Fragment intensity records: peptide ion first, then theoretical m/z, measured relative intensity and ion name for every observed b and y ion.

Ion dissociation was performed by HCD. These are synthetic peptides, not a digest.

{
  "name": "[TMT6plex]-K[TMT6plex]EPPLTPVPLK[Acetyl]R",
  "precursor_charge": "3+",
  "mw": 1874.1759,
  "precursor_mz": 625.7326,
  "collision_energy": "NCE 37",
  "m_z": [175.119, 278.184, 294.218, 358.739, 407.265, 426.769, 455.792, 458.309, 512.334, 531.837, 555.361, 562.858, 580.364, 587.428, 611.384, 654.430, 660.918, 716.471, 751.482, 765.987, 813.523, 852.530, 965.614, 1023.660, 1062.667, 1124.708, 1159.720, 1288.762],
  "height": [290, 100, 140, 1000, 720, 20, 180, 20, 580, 20, 550, 520, 150, 110, 140, 60, 190, 210, 650, 10, 20, 190, 60, 30, 110, 50, 200, 10],
  "annotation": ["y1", "y4²⁺", "b1²⁺", "b2²⁺", "b3²⁺", "y7²⁺", "b4²⁺", "y3", "b5²⁺", "y9²⁺", "y4", "b6²⁺", "y10²⁺", "b1", "b7²⁺", "y5", "b8²⁺", "b2", "y6", "b10²⁺", "b3", "y7", "y8", "b5", "y9", "b6", "y10", "y11"]
}

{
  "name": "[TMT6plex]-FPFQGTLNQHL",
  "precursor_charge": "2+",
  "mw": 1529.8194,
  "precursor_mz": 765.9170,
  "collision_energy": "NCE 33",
  "m_z": [269.161, 377.239, 397.219, 474.291, 511.262, 577.801, 621.360, 624.346, 700.370, 749.418, 782.416, 806.440, 907.488, 1020.572, 1057.542, 1134.615, 1154.595, 1262.673],
  "height": [1000, 810, 70, 30, 160, 20, 160, 70, 280, 270, 60, 130, 320, 260, 20, 370, 230, 500],
  "annotation": ["y2", "b1", "y3", "b2", "y4", "y10²⁺", "b3", "y5", "b10²⁺", "b4", "y7", "b5", "b6", "b7", "y9", "b8", "y10", "b9"]
}

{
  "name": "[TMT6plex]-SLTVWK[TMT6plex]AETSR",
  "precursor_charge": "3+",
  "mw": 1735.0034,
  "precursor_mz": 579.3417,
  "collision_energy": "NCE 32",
  "m_z": [175.119, 262.151, 317.202, 363.199, 430.286, 460.772, 492.241, 531.334, 553.811, 563.278, 587.373, 603.346, 622.892, 630.402, 653.869, 687.413, 710.411, 737.937, 781.453, 816.482, 920.536, 1106.616],
  "height": [580, 70, 190, 560, 120, 50, 30, 210, 190, 120, 530, 120, 300, 240, 210, 1000, 190, 320, 490, 40, 60, 40],
  "annotation": ["y1", "y2", "b1", "y3", "b2", "y6²⁺", "y4", "b3", "y7²⁺", "y5", "b6²⁺", "y8²⁺", "b7²⁺", "b4", "y9²⁺", "b8²⁺", "y10²⁺", "b9²⁺", "b10²⁺", "b5", "y6", "y7"]
}

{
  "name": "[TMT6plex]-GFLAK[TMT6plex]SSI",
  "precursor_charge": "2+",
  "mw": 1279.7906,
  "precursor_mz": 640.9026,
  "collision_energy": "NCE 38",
  "m_z": [287.192, 434.260, 488.323, 531.839, 547.344, 575.355, 618.381, 663.424, 734.461, 847.545, 994.613],
  "height": [670, 1000, 970, 930, 1000, 710, 890, 520, 750, 480, 370],
  "annotation": ["b1", "b2", "b5²⁺", "b6²⁺", "b3", "b7²⁺", "b4", "y4", "y5", "y6", "y7"]
}